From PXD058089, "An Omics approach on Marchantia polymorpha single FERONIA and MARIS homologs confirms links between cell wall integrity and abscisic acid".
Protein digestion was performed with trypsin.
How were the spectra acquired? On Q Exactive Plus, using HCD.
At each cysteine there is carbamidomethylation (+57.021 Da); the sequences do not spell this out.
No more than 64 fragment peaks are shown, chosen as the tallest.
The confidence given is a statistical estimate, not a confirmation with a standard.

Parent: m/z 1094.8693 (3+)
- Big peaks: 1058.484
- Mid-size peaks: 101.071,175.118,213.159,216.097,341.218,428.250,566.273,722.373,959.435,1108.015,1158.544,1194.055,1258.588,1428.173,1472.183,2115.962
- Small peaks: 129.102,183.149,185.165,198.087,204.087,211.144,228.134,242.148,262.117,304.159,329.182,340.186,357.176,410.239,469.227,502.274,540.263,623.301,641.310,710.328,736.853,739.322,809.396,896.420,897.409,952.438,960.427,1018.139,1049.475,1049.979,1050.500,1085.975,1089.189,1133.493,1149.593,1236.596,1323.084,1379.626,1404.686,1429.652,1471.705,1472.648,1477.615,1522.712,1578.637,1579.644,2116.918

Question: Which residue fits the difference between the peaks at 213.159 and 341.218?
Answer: The gap is 128.059, which matches glutamine (Q), residue mass 128.059.

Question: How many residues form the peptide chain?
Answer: Residues: 29.

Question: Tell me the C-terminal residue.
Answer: Arginine [R].

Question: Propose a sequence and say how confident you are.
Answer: VLQSPIEEATVPTPETISQEDEEQKAEER
Est. probability: 99%

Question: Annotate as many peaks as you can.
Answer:
175.118	y1
304.159	y2
1133.493	y9
739.322	y12 2+
959.435	y16 2+
2115.962	y18
1058.484	y18 2+
1108.015	y19 2+
1158.544	y20 2+
1194.055	y21 2+
1258.588	y22 2+
1428.173	y25 2+
213.159	b2
341.218	b3
428.250	b4
1049.475	y18-H2O 2+
1049.979	y18-NH3 2+
410.239	b4-H2O
185.165	a2
1089.189	parent-NH3 3+
183.149	internal PI-CO
198.087	internal QS-H2O
211.144	internal PI
216.097	internal QS
242.148	internal LQ
329.182	internal LQS
340.186	internal PIE
469.227	internal PIEE
540.263	internal PIEEA
641.310	internal PIEEAT
101.071	imm Q